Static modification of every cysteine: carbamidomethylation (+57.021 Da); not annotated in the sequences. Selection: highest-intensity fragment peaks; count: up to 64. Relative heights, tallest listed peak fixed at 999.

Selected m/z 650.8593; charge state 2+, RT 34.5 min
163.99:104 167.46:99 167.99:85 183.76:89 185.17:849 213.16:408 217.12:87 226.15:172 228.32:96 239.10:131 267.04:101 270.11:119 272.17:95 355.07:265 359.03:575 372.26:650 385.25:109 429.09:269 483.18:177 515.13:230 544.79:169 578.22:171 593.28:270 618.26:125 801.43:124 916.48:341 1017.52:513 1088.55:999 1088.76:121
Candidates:
#1 VIATDLNSDPKK (confidence 90%)
Modified residues: none
Formula: C56H97N15O20
Calculated monoisotopic mass: 1299.7034 Da
Precursor error: +0.5 ppm
Explained intensity: 57%
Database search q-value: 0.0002
Taxon: Aquifex aeolicus
Order taken from the database: V1-I2, L6-D9, P10-K12
Annotated peaks: {"185.17": "a2+", "213.16": "b2+", "226.15": "PK internal", "372.26": "y3+", "385.25": "b4+", "544.79": "y10++", "801.43": "y7+", "916.48": "y8+", "1017.52": "y9+", "1088.55": "y10+"}

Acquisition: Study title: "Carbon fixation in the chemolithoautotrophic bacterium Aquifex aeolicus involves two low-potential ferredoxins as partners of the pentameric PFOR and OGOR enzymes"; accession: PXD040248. The sample was sourced from Aquifex aeolicus. Recorded for this sample: strain: VF5; material: cells; medium: SME mineral medium with H2/CO2 and thiosulfate; time: late exponential phase; extract: soluble fraction. Peptides were produced with trypsin as the protease. Run on Q Exactive, fragmented with HCD.